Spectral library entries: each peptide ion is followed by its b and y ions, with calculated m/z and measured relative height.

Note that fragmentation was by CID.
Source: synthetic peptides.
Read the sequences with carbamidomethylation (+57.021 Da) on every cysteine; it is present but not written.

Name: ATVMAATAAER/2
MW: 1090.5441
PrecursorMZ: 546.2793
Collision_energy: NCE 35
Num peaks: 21
173.092 4 b2
175.119 19 y1
272.160 12 b3
304.162 27 y2
309.664 1 y6(2+)
345.182 6 y7(2+)
375.199 72 y3
403.201 25 b4
410.703 4 y8(2+)
446.236 69 y4
460.237 55 y9(2+)
474.238 45 b5
510.761 15 y10(2+)
618.321 100 y6
646.323 28 b7
689.358 78 y7
717.360 31 b8
788.397 18 b9
820.398 60 y8
917.440 9 b10
919.467 18 y9

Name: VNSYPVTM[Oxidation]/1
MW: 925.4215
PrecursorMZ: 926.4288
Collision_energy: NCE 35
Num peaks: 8
267.101 3 y2
463.222 100 y4
561.267 1 b5
626.285 11 y5
660.335 9 b6
713.317 8 y6
761.383 33 b7
827.360 3 y7

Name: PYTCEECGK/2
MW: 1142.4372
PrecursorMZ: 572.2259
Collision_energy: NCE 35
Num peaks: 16
261.123 15 b2
362.171 8 b3
364.165 10 y3
391.644 2 y6(2+)
442.168 4 y7(2+)
493.208 15 y4
522.202 8 b4
523.700 21 y8(2+)
622.250 8 y5
651.244 4 b5
780.287 10 b6
782.281 29 y6
883.328 100 y7
940.318 2 b7
997.339 6 b8
1046.392 19 y8

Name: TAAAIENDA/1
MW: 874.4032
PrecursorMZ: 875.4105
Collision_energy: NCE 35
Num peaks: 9
315.166 3 b4
428.250 4 b5
448.167 3 y4
557.293 6 b6
561.251 4 y5
632.289 9 y6
671.336 16 b7
703.326 6 y7
786.363 100 b8

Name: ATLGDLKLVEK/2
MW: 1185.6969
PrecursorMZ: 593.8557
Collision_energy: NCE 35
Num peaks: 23
173.092 2 b2
276.155 6 y2
286.176 5 b3
343.198 3 b4
365.247 3 y6(2+)
375.224 6 y3
422.761 4 y7(2+)
451.271 14 y8(2+)
458.225 5 b5
488.308 15 y4
507.813 100 y9(2+)
520.803 2 b10(2+)
558.337 29 y10(2+)
571.309 4 b6
616.403 12 y5
699.404 5 b7
729.487 18 y6
812.488 12 b8
844.514 13 y7
901.535 41 y8
911.556 18 b9
1014.619 15 y9
1040.599 15 b10

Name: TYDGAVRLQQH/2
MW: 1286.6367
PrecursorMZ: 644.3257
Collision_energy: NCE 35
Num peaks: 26
265.118 5 b2
284.135 5 y2
341.193 2 y5(2+)
380.145 6 b3
390.727 1 y6(2+)
412.194 4 y3
426.246 4 y7(2+)
437.167 5 b4
438.732 1 b8(2+)
454.757 100 y8(2+)
502.762 2 b9(2+)
508.204 5 b5
512.270 35 y9(2+)
525.278 11 y4
566.791 5 b10(2+)
593.802 12 y10(2+)
607.272 3 b6
681.379 26 y5
763.373 17 b7
780.448 22 y6
851.485 6 y7
876.457 18 b8
908.506 21 y8
1004.516 43 b9
1023.533 36 y9
1132.575 77 b10